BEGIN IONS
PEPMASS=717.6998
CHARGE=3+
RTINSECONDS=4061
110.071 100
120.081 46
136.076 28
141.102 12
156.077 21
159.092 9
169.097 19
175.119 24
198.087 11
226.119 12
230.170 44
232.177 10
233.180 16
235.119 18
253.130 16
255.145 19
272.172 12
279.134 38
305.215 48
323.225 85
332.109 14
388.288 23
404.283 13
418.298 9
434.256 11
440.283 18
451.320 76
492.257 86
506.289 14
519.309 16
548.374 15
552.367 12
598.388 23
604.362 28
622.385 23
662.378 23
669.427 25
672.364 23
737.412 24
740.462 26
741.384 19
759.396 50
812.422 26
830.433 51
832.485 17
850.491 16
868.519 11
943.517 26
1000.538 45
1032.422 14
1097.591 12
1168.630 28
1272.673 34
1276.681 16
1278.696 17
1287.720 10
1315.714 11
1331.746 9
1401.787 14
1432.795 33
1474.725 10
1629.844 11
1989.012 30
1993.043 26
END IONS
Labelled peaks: 451.320 y1 +K[+304.2071], 622.385 y3 +GN, 737.412 y4 +D, 850.491 y5 +I, 1032.422 b11, 832.485 y5-H2O, 1287.720 y10-NH3, 305.215 intact tag
Ranked matches:
1. SSGNSADDLANVAVIDGNK[+304.2071] (90%)
Mods: a TMTpro tag on K19 | Molecular formula: C82[13C]7H148N24[15N]2O35 | Calculated mass: 2150.0776 Da | Mass error: -0.0 ppm | Explained intensity: 14% | Cleavages seen: 5 of 18 | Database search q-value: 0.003 | Measured neutral mass: 2150.078 Da

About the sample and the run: Species of origin: Rattus norvegicus. Experimental condition: material: hippocampus; time: young adult (8 weeks old at start); tmt mix: ethanol gavage and water gavage rats; fraction: 10. Peptides were produced with trypsin as the protease. Note that the instrument was Q Exactive HF.